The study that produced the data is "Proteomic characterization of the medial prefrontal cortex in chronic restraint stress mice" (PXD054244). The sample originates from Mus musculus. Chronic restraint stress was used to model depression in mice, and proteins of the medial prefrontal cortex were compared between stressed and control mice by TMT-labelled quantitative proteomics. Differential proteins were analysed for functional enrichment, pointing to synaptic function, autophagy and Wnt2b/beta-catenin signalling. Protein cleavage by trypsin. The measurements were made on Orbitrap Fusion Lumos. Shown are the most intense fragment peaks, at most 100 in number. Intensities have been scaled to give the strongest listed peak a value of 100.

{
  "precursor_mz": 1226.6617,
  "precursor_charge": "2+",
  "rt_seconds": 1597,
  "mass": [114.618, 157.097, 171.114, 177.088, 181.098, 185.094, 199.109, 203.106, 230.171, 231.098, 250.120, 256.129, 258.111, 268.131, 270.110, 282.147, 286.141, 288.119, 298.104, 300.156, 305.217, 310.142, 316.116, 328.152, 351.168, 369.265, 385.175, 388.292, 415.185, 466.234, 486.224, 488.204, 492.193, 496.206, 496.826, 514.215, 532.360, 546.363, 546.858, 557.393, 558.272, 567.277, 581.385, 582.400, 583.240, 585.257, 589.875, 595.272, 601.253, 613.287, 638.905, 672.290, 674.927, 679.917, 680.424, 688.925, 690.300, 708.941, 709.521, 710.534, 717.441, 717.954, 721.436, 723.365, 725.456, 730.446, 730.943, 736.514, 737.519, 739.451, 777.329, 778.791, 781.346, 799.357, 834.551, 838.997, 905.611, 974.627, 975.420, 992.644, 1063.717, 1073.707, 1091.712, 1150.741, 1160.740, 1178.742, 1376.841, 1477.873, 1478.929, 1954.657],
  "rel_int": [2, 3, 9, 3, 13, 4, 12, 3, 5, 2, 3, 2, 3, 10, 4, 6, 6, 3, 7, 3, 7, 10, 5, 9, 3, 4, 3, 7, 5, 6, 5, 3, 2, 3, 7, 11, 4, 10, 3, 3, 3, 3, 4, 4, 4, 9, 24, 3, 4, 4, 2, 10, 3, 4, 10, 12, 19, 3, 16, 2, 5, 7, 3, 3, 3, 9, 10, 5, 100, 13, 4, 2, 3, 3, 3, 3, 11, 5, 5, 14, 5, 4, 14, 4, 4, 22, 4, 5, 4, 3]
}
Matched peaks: 177.088 y2, 492.193 y5, 690.300 y7, 777.329 y8, 737.519 b1, 905.611 b3, 992.644 b4, 1091.712 b5, 1178.742 b6, 1376.841 b8, 739.451 b9^2, 288.119 y3-18, 672.290 y7-18, 974.627 b4-18, 1073.707 b5-18, 1160.740 b6-18, 730.446 b9-18^2, 730.943 b9-17^2, 709.521 a1, 1063.717 a5, 1150.741 a6, 157.097 int(SP-28), 171.114 int(PT-28), 181.098 int(PT-18), 185.094 int(SP), 199.109 int(PT), 231.098 int(TE), 256.129 int(PAS), 258.111 int(GEA), 268.131 int(SPT-18), 282.147 int(PTT-18), 286.141 int(SPT), 298.104 int(EGE-18), 300.156 int(PTT), 310.142 int(PTE-18), 316.116 int(EGE), 328.152 int(PTE), 385.175 int(PTEG), 415.185 int(SPTE), 514.215 int(PTEGE), 585.257 int(PTEGEA), 613.287 int(PTSPTE), 305.217 cleaved tag
Possible peptides:
- (tmtpro)-K(tmtpro)PASVSPTTPTSPTEGEAS: 0.99
Modifications: a TMTpro tag on the N-terminus and a TMTpro tag on K1
Explained intensity: 66%
Backbone bonds with an ion: 11 of 18
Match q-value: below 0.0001
Protein: Cytoplasmic dynein 1 light intermediate chain 1 (Dync1li1, Q8R1Q8)
Measured neutral mass: 2451.309 Da